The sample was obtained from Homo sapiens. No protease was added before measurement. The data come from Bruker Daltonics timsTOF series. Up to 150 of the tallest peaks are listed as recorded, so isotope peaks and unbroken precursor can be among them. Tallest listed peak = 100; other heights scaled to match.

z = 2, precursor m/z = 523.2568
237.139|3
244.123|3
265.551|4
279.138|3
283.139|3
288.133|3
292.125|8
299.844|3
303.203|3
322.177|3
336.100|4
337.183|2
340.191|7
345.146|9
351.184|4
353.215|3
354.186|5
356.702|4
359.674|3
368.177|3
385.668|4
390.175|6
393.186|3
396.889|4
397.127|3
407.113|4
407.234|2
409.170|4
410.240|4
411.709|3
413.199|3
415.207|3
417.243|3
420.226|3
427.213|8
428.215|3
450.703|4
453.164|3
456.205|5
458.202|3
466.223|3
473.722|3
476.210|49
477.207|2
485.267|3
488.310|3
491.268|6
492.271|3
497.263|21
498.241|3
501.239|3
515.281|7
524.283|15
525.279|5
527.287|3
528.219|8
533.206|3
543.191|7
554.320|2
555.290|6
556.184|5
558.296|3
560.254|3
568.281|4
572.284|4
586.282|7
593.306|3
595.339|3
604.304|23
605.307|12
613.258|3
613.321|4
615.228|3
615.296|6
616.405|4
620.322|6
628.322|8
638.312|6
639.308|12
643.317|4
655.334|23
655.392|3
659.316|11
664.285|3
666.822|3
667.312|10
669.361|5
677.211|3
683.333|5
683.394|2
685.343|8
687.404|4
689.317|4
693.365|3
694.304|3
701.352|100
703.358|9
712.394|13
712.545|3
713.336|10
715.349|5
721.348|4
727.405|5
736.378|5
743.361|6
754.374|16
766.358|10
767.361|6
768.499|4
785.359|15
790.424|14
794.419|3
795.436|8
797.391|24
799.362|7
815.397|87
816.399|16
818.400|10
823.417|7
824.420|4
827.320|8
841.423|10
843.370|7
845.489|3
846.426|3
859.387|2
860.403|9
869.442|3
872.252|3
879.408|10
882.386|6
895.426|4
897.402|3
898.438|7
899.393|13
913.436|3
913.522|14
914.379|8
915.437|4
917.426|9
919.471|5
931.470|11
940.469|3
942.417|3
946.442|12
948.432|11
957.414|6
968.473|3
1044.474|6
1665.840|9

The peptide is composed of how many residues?
A total of 9 residues.

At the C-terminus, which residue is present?
Tryptophan [W].

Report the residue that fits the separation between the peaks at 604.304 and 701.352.
Observed 97.048, residue mass 97.053, matched to proline (P).

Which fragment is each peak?
  701.352 y6
  815.397 y7
  476.210 y4
  797.391 y7-H2O
  604.304 y5
  497.263 PKPSS internal
  754.374 b7
  816.399 y7+i
  946.442 y8
  605.307 y5+i
  841.423 b8
  345.146 b3
  292.125 y2
  823.417 b8-H2O
  586.282 y5-H2O
  340.191 NPK internal
  683.333 y6-H2O
  736.378 b7-H2O
  824.420 b8-H2O+i
  410.240 PKPS internal
  351.184 y6^2
  473.722 y8^2
  458.202 y4-H2O
  477.207 y4+i

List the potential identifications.
VMNPKPSSW, probability 0.99

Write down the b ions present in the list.
b3, b7 and b8.